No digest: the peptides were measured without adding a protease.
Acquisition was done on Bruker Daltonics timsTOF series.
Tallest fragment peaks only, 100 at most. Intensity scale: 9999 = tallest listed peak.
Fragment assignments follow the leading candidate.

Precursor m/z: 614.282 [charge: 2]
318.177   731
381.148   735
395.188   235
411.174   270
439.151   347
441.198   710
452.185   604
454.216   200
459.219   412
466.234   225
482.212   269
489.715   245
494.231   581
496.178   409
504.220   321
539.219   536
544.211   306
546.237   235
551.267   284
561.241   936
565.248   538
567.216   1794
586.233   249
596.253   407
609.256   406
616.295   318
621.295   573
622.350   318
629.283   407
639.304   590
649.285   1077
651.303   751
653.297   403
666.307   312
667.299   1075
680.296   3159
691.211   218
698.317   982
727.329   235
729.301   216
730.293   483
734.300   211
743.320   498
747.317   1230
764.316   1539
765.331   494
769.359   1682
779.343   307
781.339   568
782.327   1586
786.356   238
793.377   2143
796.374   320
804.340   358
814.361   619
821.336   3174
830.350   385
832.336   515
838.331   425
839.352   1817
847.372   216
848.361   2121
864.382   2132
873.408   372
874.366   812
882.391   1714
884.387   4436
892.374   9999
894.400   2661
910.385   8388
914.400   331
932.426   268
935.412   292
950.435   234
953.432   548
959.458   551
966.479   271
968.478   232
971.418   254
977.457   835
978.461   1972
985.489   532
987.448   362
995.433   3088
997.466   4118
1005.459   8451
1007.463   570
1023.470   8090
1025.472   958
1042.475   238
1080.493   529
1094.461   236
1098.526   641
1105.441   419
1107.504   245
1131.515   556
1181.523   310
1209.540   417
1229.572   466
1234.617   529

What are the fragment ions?
318.177 is y2 +LW; 698.317 is y6; 769.359 is y7 +A; 884.387 is y8 +D; 997.466 is y9 +I; 1098.526 is y10 +T; 667.299 is b6; 782.327 is b7 +D; 839.352 is b8 +G; 910.385 is b9 +A; 1023.470 is b10 +L; 1080.493 is y10-H2O; 441.198 is b4-H2O; 649.285 is b6-H2O; 764.316 is b7-H2O; 821.336 is b8-H2O; 411.174 is b8-H2O++; 892.374 is b9-H2O; 1005.459 is b10-H2O; 639.304 is a6; 882.391 is a9; 381.148 is int. AHDG; 439.151 is int. DAHD; 765.331 is b7-H2O M+1

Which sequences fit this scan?
ETIDAHDGALW
Match probability: 99%

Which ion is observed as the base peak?
The peak at m/z 892.374 is b9-H2O: the first 9 residues (ETIDAHDGA), charge 1+ after loss of water.